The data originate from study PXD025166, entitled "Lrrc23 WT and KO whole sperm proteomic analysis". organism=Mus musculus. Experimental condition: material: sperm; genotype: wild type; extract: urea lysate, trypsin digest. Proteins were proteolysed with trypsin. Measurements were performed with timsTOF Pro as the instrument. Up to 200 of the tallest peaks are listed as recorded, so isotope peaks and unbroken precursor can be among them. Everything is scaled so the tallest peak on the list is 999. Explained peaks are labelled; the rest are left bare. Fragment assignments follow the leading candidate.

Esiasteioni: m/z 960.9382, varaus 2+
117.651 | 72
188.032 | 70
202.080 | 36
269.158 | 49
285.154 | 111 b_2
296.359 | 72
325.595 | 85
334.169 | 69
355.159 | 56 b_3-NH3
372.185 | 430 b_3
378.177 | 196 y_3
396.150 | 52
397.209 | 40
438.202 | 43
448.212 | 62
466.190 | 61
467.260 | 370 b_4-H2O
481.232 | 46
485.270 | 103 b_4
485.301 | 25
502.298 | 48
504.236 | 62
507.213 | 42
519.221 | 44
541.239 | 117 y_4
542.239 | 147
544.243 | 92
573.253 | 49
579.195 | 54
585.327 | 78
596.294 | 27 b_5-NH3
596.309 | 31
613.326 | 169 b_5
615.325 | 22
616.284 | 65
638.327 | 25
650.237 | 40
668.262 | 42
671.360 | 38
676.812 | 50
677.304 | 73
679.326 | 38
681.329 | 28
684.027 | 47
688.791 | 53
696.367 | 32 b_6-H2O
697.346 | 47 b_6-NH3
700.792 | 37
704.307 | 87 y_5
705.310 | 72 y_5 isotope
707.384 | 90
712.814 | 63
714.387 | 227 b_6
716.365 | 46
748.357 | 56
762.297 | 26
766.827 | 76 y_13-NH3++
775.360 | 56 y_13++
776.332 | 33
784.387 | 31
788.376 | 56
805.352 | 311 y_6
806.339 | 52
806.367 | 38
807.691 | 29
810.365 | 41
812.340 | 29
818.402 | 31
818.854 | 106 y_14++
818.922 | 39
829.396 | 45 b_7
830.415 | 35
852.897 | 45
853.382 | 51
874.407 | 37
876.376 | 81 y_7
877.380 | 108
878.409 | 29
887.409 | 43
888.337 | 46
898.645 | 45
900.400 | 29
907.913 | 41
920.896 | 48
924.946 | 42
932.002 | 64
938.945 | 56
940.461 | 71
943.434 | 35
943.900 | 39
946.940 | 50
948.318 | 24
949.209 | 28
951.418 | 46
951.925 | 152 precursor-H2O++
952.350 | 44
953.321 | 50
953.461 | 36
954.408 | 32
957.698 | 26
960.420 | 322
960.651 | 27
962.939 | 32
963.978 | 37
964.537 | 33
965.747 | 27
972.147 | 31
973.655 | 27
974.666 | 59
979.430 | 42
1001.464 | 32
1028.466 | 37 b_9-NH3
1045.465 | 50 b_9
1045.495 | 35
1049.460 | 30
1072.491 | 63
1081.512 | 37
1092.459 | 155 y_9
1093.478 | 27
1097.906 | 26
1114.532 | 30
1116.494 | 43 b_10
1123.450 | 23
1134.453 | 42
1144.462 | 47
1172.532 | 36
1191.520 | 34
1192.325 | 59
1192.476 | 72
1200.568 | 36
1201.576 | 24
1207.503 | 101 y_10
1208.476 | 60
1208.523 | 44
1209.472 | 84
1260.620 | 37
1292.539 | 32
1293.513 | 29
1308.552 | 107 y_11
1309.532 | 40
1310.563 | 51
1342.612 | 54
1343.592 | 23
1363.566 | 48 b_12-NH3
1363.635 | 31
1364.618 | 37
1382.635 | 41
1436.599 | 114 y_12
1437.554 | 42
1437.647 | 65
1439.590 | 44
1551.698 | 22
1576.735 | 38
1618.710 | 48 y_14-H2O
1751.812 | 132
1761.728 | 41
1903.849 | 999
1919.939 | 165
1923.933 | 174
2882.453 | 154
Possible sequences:
  (+57.02)-LNSLQTDDTATYYC(+57.02)AK - likely, 75%
Precursor neutral mass: 1919.862 Da